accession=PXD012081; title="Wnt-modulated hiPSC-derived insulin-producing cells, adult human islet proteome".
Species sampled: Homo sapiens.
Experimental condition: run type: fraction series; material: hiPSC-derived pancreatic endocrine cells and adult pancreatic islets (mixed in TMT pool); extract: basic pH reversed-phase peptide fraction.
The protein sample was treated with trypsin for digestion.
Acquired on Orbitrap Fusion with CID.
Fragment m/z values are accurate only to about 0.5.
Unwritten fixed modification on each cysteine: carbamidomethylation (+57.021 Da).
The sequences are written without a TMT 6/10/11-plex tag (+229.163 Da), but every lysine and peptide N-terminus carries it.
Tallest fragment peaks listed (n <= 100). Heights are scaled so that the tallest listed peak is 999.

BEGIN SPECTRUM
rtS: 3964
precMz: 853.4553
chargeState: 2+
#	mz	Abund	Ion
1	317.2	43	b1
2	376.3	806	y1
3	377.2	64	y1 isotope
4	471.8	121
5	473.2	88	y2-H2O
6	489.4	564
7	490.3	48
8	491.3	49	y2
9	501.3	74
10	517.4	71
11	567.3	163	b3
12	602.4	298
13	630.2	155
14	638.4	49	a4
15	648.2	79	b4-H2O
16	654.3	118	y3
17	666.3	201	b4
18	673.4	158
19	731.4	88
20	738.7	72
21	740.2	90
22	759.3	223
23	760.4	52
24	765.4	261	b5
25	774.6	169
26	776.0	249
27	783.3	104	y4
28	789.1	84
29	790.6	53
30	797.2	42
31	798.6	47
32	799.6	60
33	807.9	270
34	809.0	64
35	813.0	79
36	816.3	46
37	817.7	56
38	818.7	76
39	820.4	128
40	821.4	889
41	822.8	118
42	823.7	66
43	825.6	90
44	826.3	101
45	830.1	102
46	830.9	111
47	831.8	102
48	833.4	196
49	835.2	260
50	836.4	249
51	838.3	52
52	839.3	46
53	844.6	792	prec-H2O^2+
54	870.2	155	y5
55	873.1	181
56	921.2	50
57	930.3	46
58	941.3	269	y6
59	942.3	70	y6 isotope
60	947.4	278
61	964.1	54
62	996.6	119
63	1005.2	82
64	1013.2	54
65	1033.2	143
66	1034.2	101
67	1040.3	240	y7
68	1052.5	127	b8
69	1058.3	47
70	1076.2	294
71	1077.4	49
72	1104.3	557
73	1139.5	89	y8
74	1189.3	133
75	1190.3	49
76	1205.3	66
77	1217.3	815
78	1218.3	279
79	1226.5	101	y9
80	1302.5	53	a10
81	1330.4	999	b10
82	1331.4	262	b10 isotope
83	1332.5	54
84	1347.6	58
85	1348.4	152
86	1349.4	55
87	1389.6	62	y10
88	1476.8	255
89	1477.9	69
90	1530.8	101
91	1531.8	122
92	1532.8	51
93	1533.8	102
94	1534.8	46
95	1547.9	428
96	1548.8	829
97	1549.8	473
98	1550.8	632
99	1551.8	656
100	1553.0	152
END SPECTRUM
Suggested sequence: SYSVVASEYDK
Confidence in the match: secure
PTMs: only the fixed ones; Theoretical neutral mass: 1704.8976 Da; Mass error: -0.9 ppm; Explained intensity: 28%; Bond coverage: 10 of 10; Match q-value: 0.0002; From protein: E3 ubiquitin-protein ligase MYCBP2 (MYCBP2, O75592); Location: 3476-3486; Observed mass: 1704.896 Da; Order not fixed by the main ion series: none